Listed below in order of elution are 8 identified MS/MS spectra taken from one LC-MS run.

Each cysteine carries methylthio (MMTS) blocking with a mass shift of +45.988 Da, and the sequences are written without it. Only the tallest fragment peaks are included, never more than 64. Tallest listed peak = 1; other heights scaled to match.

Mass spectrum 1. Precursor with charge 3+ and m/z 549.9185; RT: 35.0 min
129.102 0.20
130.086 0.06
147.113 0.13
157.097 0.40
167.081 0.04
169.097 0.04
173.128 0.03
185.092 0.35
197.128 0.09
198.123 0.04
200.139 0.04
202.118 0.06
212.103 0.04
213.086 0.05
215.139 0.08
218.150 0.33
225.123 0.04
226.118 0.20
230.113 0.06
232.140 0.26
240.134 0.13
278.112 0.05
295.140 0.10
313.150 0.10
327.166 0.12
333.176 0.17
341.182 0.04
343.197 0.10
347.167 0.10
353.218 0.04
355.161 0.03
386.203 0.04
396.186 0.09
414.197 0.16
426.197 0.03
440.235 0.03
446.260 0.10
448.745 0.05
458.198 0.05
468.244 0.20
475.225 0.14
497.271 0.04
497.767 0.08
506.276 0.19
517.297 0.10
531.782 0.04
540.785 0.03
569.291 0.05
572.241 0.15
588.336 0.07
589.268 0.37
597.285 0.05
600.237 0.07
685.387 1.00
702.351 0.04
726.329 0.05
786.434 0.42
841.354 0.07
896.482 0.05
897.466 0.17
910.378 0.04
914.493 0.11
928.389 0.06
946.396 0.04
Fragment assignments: 232.140 = y2 +GR, 347.167 = y3 +D, 475.225 = y4 +Q, 589.268 = y5 +N, 295.140 = y5 2+, 702.351 = y6 +L, 426.197 = y11 3+, 946.396 = b8, 458.198 = y4-NH3, 572.241 = y5-NH3, 225.123 = b2-H2O, 597.285 = b5-H2O, 726.329 = b6-H2O, 841.354 = b7-H2O, 928.389 = b8-H2O, 215.139 = a2
Candidate: ELEKDEDSLNQDGR [90%]
Precursor error: -2.8 ppm; Share of listed intensity explained: 21%; Bonds covered: 6 of 13; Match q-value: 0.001; Source protein: NECAP PHear domain-containing protein (AXG93_4225s1270, A0A176WTF1); Observed mass: 1646.734 Da
Probable co-eluting peptide: SPQTPAAIDAK (2+), giving 147.113 = y1, 185.092 = b2, 218.150 = y2, 313.150 = b3, 333.176 = y3, 414.197 = b4, 446.260 = y4, 517.297 = y5, 588.336 = y6, 685.387 = y7, 786.434 = y8, 914.493 = y9

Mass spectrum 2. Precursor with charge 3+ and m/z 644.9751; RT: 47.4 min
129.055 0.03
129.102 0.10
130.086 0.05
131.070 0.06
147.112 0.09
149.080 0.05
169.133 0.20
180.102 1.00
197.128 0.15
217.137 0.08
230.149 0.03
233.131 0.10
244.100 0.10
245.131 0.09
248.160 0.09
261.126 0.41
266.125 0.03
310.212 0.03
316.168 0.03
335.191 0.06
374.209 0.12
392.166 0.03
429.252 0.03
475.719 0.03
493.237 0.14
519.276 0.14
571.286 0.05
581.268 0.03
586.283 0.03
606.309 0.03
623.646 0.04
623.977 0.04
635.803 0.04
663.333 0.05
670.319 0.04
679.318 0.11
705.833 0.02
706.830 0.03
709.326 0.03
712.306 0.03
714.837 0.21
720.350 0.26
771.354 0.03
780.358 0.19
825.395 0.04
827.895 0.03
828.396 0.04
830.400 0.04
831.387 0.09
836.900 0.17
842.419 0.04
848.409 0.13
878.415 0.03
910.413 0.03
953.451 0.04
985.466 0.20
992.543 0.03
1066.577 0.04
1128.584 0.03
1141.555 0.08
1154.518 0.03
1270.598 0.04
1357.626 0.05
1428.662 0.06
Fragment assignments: 147.112 = y1 +K, 248.160 = y2 +T, 335.191 = y3 +S, 519.276 = y5 +PS, 606.309 = y6 +S, 720.350 = y8 +GG, 848.409 = y9 +Q, 985.466 = y10 +H, 493.237 = y10 2+, 1141.555 = y12 +GV, 571.286 = y12 2+, 1357.626 = y14 +SE, 679.318 = y14 2+, 1428.662 = y15 +A, 714.837 = y15 2+, 780.358 = y16 2+ +M, 836.900 = y17 2+ +L, 910.413 = y18 2+ +M(+15.99), 261.126 = b2 +LM(+15.99), 374.209 = b3 +L, 1270.598 = b12, 635.803 = b12 2+, 129.102 = y1-H2O, 130.086 = y1-NH3, 230.149 = y2-H2O, 830.400 = y9-H2O, 670.319 = y14-H2O 2+, 705.833 = y15-H2O 2+, 771.354 = y16-H2O 2+, 827.895 = y17-H2O 2+, 878.415 = y18-CH4SO 2+, 197.128 = b2-CH4SO, 310.212 = b3-CH4SO, 233.131 = a2, 623.646 = precursor-CH4SO 3+, 217.137 = int LM-CO, 245.131 = int LM, 266.125 = int HQ, 316.168 = int LMA, 392.166 = int M(+15.99)LM, 623.977 = precursor-CH4SO 3+ 13C, 828.396 = y17-H2O 2+ 13C
Candidate: LM(+15.99)LMASEGVHQGGSPSSTK [99%]
Precursor error: -2.4 ppm; Share of listed intensity explained: 65%; Bonds covered: 15 of 18; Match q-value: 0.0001; Source protein: Ubiquitin-like domain-containing protein (AXG93_285s1340, A0A176VS16); Observed mass: 1931.903 Da

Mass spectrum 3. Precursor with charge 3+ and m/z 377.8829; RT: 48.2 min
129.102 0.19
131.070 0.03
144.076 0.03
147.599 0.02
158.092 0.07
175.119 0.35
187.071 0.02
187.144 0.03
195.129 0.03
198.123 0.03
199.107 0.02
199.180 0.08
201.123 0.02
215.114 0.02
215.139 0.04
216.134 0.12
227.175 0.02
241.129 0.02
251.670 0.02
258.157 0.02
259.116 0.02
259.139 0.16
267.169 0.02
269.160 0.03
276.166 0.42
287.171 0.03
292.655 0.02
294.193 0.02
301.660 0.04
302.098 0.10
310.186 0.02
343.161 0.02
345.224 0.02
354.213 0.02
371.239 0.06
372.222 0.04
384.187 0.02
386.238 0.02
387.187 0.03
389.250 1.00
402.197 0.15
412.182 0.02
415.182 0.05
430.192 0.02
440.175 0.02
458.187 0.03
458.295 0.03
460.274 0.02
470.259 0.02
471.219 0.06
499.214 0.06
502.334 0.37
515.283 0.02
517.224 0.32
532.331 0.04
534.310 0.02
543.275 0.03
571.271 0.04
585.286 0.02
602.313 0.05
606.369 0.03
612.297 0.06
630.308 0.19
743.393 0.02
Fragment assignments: 175.119 = y1 +R, 276.166 = y2 +T, 389.250 = y3 +I, 195.129 = y3 2+, 502.334 = y4 +L, 251.670 = y4 2+, 216.134 = b2 +SK, 287.171 = b3 +A, 402.197 = b4 +D, 517.224 = b5 +D, 259.116 = b5 2+, 630.308 = b6 +L, 743.393 = b7 +L, 158.092 = y1-NH3, 258.157 = y2-H2O, 259.139 = y2-NH3, 371.239 = y3-H2O, 372.222 = y3-NH3, 198.123 = b2-H2O, 199.107 = b2-NH3, 269.160 = b3-H2O, 384.187 = b4-H2O, 499.214 = b5-H2O, 612.297 = b6-H2O, 470.259 = b9-H2O 2+, 602.313 = a6, 187.071 = int AD, 187.144 = int IT-CO, 199.180 = int LL-CO, 215.139 = int IT, 227.175 = int LL, 302.098 = int ADD, 415.182 = int ADDL, 430.192 = int KADD
Candidate: SKADDLLITR [99%]
Precursor error: -2.4 ppm; Share of listed intensity explained: 81%; Bonds covered: 8 of 9; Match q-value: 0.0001; Source protein: Pyruvate dehydrogenase E1 component subunit alpha (AXG93_1052s1020, A0A176VU04); Observed mass: 1130.627 Da

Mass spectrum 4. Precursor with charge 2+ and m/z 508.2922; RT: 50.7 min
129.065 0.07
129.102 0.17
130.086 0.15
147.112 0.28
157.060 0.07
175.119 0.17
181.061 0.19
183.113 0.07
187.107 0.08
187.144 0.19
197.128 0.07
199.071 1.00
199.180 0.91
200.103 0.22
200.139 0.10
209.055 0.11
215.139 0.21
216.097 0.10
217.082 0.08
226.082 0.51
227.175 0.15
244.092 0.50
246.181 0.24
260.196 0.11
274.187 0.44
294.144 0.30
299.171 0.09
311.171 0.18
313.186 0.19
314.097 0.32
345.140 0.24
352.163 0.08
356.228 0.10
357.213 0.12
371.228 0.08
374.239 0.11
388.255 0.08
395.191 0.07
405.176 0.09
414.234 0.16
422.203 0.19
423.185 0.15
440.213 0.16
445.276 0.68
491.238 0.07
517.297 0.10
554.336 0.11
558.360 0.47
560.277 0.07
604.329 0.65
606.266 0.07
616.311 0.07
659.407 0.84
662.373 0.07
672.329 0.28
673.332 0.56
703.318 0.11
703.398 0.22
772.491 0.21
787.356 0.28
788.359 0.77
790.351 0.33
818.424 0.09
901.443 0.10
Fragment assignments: 147.112 = y1 +K, 246.181 = y2 +V, 374.239 = y3 +Q, 445.276 = y4 +A, 558.360 = y5 +I, 659.407 = y6 +T, 772.491 = y7 +I, 244.092 = b2 +EN, 129.102 = y1-H2O, 130.086 = y1-NH3, 356.228 = y3-H2O, 357.213 = y3-NH3, 226.082 = b2-H2O, 440.213 = b4-H2O, 216.097 = a2, 299.171 = int AQV, 313.186 = int IAQ, 414.234 = int TIAQ
Candidate: ENITIAQVK [99%]
Precursor error: -1.1 ppm; Share of listed intensity explained: 34%; Bonds covered: 7 of 8; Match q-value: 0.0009; Observed mass: 1014.570 Da

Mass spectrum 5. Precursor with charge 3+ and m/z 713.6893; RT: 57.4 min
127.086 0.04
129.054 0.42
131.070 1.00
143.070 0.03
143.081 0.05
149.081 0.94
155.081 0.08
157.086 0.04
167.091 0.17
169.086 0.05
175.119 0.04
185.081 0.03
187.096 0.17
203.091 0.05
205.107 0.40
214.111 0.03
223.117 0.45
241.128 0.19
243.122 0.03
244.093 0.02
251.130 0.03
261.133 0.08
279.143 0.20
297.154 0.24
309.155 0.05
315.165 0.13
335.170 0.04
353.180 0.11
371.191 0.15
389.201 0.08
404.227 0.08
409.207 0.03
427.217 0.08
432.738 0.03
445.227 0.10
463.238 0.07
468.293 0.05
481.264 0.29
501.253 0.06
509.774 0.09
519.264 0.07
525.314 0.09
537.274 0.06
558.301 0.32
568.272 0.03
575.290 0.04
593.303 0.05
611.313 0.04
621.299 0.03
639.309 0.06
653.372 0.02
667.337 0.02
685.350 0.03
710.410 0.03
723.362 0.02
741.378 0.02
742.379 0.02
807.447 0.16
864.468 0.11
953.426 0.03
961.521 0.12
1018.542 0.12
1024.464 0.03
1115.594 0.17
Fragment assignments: 175.119 = y1 +R, 468.293 = y4 +PPV, 525.314 = y5 +G, 653.372 = y6 +Q, 807.447 = y8 +PG, 404.227 = y8 2+, 864.468 = y9 +G, 432.738 = y9 2+, 961.521 = y10 +P, 481.264 = y10 2+, 1018.542 = y11 +G, 509.774 = y11 2+, 1115.594 = y12 +P, 558.301 = y12 2+, 143.081 = b2 +AA, 639.309 = b8, 953.426 = b12, 1024.464 = b13 +A, 621.299 = b8-H2O, 611.313 = a8, 244.093 = int ADG, 309.155 = int PGPG
Candidate: AAADGPGVAADGAPGPGPGQGPPVR [99%]
Precursor error: -2.1 ppm; Share of listed intensity explained: 25%; Bonds covered: 12 of 24; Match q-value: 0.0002; Source protein: Uncharacterized protein (AXG93_2415s1240, A0A176VWL9); Observed mass: 2138.046 Da

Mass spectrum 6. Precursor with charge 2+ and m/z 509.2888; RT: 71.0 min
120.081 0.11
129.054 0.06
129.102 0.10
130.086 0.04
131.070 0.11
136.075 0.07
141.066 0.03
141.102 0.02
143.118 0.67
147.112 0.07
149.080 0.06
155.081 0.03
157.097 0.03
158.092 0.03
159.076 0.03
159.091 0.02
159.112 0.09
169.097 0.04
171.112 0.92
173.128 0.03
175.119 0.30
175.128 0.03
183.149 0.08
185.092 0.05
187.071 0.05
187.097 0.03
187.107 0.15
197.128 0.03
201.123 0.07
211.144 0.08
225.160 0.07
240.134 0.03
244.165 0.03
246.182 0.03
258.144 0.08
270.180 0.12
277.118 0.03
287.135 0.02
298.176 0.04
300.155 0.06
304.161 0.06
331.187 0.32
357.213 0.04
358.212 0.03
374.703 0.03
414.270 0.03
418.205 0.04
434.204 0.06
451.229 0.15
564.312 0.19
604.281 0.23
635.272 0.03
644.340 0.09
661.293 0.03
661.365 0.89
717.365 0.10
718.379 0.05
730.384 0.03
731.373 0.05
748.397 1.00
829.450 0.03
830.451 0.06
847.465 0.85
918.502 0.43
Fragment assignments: 175.119 = y1 +R, 304.161 = y2 +E, 451.229 = y3 +F, 564.312 = y4 +L, 661.365 = y5 +P, 331.187 = y5 2+, 748.397 = y6 +S, 374.703 = y6 2+, 847.465 = y7 +V, 918.502 = y8 +A, 171.112 = b2 +VA, 270.180 = b3 +V, 357.213 = b4 +S, 158.092 = y1-NH3, 287.135 = y2-NH3, 434.204 = y3-NH3, 644.340 = y5-NH3, 730.384 = y6-H2O, 731.373 = y6-NH3, 829.450 = y7-H2O, 143.118 = a2, 157.097 = int SP-CO, 159.112 = int VS-CO, 169.097 = int VS-H2O, 183.149 = int PL-CO, 185.092 = int SP, 187.107 = int VS, 211.144 = int PL, 240.134 = int AVS-H2O, 258.144 = int AVS, 277.118 = int FE, 298.176 = int SPL, 358.212 = int PLF, 120.081 = Imm-F
Candidate: VAVSPLFER [99%]
Precursor error: -2.4 ppm; Share of listed intensity explained: 81%; Bonds covered: 8 of 8; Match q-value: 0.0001; Observed mass: 1016.563 Da

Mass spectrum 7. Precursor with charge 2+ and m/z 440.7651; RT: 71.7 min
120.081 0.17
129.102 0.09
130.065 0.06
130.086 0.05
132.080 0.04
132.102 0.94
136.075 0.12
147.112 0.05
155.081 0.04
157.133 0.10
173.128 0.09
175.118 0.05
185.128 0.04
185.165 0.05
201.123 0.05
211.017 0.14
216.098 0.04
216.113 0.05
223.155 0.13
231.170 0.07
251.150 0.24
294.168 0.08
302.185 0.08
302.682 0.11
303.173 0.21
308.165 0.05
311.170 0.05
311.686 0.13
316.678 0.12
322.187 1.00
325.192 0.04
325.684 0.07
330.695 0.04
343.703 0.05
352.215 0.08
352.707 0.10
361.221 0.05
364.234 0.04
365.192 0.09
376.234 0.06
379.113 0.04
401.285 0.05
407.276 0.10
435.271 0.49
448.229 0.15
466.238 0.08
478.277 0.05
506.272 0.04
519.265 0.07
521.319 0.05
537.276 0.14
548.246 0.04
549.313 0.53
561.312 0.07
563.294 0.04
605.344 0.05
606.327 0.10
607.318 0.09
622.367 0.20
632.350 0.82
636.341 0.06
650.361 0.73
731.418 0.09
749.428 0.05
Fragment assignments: 132.102 = y1 +L, 231.170 = y2 +V, 185.128 = b2 +AL, 322.187 = b3 +H, 435.271 = b4 +I, 549.313 = b5 +N, 650.361 = b6 +T, 325.684 = b6 2+, 749.428 = b7 +V, 632.350 = b6-H2O, 316.678 = b6-H2O 2+, 731.418 = b7-H2O, 157.133 = a2, 407.276 = a4, 521.319 = a5, 622.367 = a6, 173.128 = int TV-CO, 201.123 = int TV, 216.098 = int NT, 223.155 = int LH-CO, 251.150 = int LH, 364.234 = int LHI, 365.192 = int HIN, 466.238 = int HINT, 478.277 = int LHIN
Candidate: ALHINTVL [99%]
Precursor error: -2.4 ppm; Share of listed intensity explained: 67%; Bonds covered: 6 of 7; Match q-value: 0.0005; Observed mass: 879.516 Da

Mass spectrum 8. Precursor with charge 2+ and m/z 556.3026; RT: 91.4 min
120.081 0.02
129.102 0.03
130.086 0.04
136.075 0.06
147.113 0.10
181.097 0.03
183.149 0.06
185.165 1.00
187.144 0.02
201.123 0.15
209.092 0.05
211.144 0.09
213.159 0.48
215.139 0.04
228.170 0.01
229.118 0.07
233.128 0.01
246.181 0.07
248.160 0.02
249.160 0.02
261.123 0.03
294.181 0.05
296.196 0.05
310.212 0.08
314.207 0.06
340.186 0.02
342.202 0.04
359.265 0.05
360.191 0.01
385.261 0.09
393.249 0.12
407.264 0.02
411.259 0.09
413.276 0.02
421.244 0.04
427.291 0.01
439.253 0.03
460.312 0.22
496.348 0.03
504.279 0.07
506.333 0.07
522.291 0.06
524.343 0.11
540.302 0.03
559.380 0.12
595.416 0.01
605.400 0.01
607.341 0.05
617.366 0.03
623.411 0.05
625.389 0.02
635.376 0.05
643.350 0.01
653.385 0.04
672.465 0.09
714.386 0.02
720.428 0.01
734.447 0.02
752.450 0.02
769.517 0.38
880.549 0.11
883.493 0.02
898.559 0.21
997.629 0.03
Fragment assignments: 147.113 = y1 +K, 248.160 = y2 +T, 607.341 = y5 +PYV, 720.428 = y6 +L, 883.493 = y7 +Y, 229.118 = b2 +DI, 129.102 = y1-H2O, 130.086 = y1-NH3, 201.123 = a2, 136.075 = Imm-Y
Candidate: DIYLPYVTK [90%]
Precursor error: -4.9 ppm; Share of listed intensity explained: 11%; Bonds covered: 5 of 8; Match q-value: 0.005; Observed mass: 1110.591 Da
Probable co-eluting peptide: LVEPLVTLVK (2+), giving 213.159 = b2, 246.181 = y2, 342.202 = b3, 359.265 = y3, 439.253 = b4, 460.312 = y4, 559.380 = y5, 672.465 = y6, 752.450 = b7, 769.517 = y7, 898.559 = y8, 997.629 = y9

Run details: Origin (species): Marchantia polymorpha. Protease for the digest: trypsin. MS/MS on Orbitrap Exploris 480, fragmentation by HCD.